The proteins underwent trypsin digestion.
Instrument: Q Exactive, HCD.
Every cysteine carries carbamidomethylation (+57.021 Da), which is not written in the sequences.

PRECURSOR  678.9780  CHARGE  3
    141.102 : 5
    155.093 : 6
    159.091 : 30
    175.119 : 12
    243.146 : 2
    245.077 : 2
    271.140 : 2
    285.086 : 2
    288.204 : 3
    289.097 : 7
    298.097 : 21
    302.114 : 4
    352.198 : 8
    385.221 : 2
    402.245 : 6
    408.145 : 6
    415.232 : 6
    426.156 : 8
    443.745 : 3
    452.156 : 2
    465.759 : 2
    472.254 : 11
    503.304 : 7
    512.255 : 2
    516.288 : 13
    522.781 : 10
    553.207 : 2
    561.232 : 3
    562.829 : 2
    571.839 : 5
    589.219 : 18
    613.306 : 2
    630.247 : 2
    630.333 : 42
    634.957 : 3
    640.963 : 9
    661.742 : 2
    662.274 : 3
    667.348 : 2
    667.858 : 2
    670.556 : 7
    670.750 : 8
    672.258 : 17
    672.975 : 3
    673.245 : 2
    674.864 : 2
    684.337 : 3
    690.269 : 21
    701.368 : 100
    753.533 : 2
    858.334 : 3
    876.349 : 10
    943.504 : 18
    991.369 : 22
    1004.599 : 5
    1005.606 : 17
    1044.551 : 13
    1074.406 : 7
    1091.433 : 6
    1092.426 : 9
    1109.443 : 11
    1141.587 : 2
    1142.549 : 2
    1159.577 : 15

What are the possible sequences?
HCQYTWDTK[+114.0429]ANNNLR (confidence 0.99)

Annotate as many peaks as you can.
175.119 is y1, 288.204 is y2, 402.245 is y3, 516.288 is y4, 630.333 is y5, 701.368 is y6, 943.504 is y7, 472.254 is y7^2, 1044.551 is y8, 522.781 is y8^2, 1159.577 is y9, 298.097 is b2, 426.156 is b3, 589.219 is b4, 690.269 is b5, 876.349 is b6, 991.369 is b7, 1092.426 is b8, 385.221 is y3-17, 613.306 is y5-17, 684.337 is y6-17, 1142.549 is y9-17, 408.145 is b3-18, 672.258 is b5-18, 673.245 is b5-17, 858.334 is b6-18, 1074.406 is b8-18, 662.274 is a5, 672.975 is parent-18^3, 289.097 is int(CQ), 302.114 is int(WD), 415.232 is int(TK[+114.0429]A), 452.156 is int(CQY), 553.207 is int(CQYT), 159.091 is imm(W)

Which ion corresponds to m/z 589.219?
It is b4 at m/z 589.219: the first 4 residues (HCQY), charge 1+.